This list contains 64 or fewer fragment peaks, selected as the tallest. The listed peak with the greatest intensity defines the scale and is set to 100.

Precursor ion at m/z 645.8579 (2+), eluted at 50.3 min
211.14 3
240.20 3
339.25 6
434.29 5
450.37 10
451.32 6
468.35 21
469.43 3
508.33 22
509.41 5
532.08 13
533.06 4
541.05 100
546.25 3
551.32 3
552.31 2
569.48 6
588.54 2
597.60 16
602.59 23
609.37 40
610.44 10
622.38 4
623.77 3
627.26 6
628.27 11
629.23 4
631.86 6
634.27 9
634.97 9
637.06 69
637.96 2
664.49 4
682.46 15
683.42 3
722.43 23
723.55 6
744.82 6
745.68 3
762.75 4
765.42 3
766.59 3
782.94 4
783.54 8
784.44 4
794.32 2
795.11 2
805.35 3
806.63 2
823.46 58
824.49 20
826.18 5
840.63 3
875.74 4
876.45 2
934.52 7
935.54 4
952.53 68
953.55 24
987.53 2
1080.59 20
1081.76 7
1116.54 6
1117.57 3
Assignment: PLKETITGFER 0.99
Molecular formula: C58H95N15O18; Precursor mass error: +2.6 ppm; Share of listed intensity explained: 82%; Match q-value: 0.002
Peak labels:
m/z 541.05: y9 2+
m/z 637.06: p-H2O 2+
m/z 952.53: y8
m/z 823.46: y7
m/z 609.37: y5
m/z 953.55: y8 13C
m/z 722.43: y6
m/z 508.33: y4
m/z 468.35: b4
m/z 1080.59: y9
m/z 824.49: y7 13C
m/z 597.60: y10 2+
m/z 682.46: b6
m/z 532.08: y9-H2O 2+
m/z 450.37: b4-H2O
m/z 610.44: y5 13C
m/z 783.54: b7
m/z 1081.76: y9 13C
m/z 934.52: y8-H2O
m/z 339.25: b3
m/z 1116.54: b10
m/z 569.48: b5
m/z 723.55: y6 13C
m/z 434.29: y3-NH3
m/z 509.41: y4 13C
m/z 664.49: b6-H2O
m/z 784.44: b7 13C
m/z 551.32: b5-H2O
m/z 469.43: b4 13C
m/z 211.14: b2
m/z 683.42: b6 13C
m/z 840.63: b8
m/z 1117.57: b10 13C
m/z 765.42: b7-H2O
m/z 987.53: b9

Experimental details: Taxon: Magallana gigas. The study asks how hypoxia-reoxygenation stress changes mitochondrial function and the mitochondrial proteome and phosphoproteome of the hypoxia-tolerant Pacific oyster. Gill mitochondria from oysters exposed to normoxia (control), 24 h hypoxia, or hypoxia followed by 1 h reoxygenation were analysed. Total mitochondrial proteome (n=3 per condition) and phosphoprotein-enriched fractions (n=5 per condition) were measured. Recorded for this sample: material: gill mitochondria. Protease for the digest: trypsin. Note that fragmentation was by CID. Fragment masses are of low resolution, good to about 0.5 m/z.